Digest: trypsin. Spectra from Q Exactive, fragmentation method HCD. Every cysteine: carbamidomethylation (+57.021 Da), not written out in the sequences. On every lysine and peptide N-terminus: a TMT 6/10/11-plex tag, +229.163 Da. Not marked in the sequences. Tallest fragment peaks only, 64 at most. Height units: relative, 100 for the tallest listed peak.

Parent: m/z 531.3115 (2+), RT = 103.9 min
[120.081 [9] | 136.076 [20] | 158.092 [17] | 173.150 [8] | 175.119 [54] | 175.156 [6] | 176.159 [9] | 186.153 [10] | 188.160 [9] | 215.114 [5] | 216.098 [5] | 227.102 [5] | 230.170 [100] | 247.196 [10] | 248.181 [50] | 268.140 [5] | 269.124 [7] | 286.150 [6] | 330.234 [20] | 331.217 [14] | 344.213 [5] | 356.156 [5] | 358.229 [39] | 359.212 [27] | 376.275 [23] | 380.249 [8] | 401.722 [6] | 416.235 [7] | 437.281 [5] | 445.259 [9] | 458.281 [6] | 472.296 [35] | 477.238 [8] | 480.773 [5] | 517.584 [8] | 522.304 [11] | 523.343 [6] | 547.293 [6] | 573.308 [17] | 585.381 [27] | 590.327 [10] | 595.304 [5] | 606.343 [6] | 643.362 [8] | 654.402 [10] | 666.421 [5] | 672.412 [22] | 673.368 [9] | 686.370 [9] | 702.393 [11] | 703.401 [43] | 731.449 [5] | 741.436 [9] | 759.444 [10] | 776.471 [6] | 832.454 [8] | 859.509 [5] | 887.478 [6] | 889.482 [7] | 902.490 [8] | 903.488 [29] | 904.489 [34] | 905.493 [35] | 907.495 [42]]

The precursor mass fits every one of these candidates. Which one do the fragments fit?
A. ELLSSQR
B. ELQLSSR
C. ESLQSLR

Result: A, ELLSSQR. b and y ions matched in the spectrum: 8 for A, 5 for B and 3 for C.

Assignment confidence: 99%
Fragment annotation:
y1-17	158.092
y1	175.119
intact tag	230.170
y2-17	286.150
a1	331.217
b1	359.212
b2	472.296
y4	477.238
prec-18^2	522.304
b3	585.381
y5	590.327
b4-18	654.402
b4	672.412
a5	731.449
b5-18	741.436
b5	759.444